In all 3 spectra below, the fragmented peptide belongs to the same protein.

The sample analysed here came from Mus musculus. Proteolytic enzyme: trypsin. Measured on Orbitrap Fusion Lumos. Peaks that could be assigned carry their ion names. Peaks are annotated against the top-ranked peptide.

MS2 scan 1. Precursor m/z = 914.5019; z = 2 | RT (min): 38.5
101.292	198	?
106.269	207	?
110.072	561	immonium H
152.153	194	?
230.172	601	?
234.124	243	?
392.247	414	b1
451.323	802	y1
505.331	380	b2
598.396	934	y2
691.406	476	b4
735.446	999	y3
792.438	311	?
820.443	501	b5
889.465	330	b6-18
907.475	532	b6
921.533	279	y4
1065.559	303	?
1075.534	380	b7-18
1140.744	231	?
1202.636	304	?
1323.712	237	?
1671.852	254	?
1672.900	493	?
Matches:
* (+304.21)-SLGEESWHFK(+304.21) (0.99)

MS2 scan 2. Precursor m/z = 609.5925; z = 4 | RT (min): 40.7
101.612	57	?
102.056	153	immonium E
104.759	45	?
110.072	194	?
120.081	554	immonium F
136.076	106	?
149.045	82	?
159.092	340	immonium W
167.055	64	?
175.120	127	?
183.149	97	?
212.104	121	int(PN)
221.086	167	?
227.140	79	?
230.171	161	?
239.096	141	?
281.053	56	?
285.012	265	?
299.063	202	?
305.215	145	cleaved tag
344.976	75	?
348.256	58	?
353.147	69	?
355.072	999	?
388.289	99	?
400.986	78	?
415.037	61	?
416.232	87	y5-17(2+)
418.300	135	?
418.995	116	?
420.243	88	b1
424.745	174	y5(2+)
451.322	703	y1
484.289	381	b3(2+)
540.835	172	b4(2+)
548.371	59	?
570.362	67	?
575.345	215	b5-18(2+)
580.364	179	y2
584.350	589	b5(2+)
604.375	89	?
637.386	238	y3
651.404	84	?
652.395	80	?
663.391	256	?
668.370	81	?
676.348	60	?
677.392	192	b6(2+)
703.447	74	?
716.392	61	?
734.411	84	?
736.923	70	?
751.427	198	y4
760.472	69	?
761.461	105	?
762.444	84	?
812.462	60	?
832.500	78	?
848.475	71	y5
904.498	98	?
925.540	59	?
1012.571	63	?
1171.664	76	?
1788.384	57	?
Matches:
* (+304.21)-DK(+304.21)DISWFSPNGEK(+304.21) (0.99)

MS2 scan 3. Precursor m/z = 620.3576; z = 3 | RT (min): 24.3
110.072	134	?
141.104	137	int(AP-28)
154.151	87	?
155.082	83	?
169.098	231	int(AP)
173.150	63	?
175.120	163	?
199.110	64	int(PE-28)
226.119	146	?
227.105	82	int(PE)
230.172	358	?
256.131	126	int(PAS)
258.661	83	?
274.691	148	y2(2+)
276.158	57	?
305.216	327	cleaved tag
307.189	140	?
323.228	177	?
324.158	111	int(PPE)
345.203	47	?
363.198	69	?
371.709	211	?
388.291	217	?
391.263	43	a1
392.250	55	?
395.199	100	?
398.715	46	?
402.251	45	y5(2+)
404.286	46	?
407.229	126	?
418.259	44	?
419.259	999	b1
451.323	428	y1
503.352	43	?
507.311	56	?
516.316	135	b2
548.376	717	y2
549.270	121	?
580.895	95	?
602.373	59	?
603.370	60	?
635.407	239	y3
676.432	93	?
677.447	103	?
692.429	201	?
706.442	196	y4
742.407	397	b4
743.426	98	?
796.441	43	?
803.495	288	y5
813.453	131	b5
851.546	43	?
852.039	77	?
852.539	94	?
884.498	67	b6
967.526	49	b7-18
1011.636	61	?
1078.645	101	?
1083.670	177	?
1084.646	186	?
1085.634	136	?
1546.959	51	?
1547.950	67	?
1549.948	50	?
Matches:
* (+304.21)-NPPEAATAPASPK(+304.21) (0.99)

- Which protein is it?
  Neural cell adhesion molecule 1 (Ncam1, P13595).

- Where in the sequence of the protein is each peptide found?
  DKDISWFSPNGEK (49-61), SLGEESWHFK (540-549), NPPEAATAPASPK (995-1007).

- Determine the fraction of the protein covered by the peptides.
  The covered part amounts to 36 of 1115 residues (3%).